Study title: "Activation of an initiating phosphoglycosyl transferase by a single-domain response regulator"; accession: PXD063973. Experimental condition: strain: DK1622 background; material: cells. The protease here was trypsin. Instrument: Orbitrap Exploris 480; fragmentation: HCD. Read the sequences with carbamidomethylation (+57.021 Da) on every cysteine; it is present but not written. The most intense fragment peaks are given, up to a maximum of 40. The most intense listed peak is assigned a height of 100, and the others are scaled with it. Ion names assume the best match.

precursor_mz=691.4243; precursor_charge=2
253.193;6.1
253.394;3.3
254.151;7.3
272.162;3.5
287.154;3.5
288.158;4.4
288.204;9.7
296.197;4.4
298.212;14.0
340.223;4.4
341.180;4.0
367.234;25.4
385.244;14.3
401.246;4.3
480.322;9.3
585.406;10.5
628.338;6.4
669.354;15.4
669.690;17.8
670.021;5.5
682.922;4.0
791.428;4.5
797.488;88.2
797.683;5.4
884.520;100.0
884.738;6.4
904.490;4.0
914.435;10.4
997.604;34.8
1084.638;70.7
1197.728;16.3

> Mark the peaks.
m/z 288.204: y2 +LR
m/z 585.406: y5 +LLA
m/z 797.488: y7 +PD
m/z 884.520: y8 +S
m/z 997.604: y9 +L
m/z 1084.638: y10 +S
m/z 1197.728: y11 +L
m/z 298.212: b3 +ALL
m/z 385.244: b4 +S
m/z 367.234: b4-H2O
m/z 480.322: b5-H2O
m/z 288.158: int SLS

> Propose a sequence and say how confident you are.
ALLSLSPDLLALR (prob. 99%)

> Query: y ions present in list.
y2, y5, y7, y8, y9, y10 and y11.